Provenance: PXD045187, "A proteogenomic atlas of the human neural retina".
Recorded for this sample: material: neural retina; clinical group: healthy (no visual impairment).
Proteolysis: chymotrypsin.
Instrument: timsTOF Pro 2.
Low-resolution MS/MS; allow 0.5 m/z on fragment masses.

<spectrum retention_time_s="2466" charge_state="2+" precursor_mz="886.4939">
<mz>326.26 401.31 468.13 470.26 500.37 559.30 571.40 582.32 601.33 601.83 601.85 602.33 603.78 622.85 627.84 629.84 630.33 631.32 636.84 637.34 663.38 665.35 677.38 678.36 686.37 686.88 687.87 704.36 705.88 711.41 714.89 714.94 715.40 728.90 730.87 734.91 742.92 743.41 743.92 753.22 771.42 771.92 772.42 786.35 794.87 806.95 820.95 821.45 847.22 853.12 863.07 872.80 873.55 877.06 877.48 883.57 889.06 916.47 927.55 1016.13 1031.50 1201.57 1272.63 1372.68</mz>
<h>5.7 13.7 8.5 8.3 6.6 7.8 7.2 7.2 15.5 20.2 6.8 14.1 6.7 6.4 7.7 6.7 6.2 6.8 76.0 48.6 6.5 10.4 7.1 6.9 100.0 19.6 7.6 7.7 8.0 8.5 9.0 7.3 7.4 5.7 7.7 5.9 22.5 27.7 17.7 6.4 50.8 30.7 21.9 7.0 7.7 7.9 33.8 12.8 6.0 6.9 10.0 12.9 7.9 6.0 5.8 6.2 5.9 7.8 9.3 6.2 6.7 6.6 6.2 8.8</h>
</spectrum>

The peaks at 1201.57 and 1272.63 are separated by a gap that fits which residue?
Observed difference: 71.06. Matching residue: alanine (A). Residue mass: 71.04.

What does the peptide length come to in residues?
It contains 19 residues.

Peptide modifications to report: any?
No reportable modification.

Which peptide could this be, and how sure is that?
SSLAEAASKADGLAVIGVL (confidence 99%)

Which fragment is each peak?
686.37 [b15^2], 636.84 [b14^2], 771.42 [b17^2], 820.95 [b18^2], 742.92 [y16^2 or b16^2], 601.33 [b13^2], 401.31 [y4], 927.55 [y10], 470.26 [b5-H2O], 559.30 [b6], 916.47 [b10], 571.40 [y6], 1031.50 [b11], 500.37 [y5], 1201.57 [b13], 630.33 [b7], 1272.63 [b14], 877.48 [parent-H2O^2]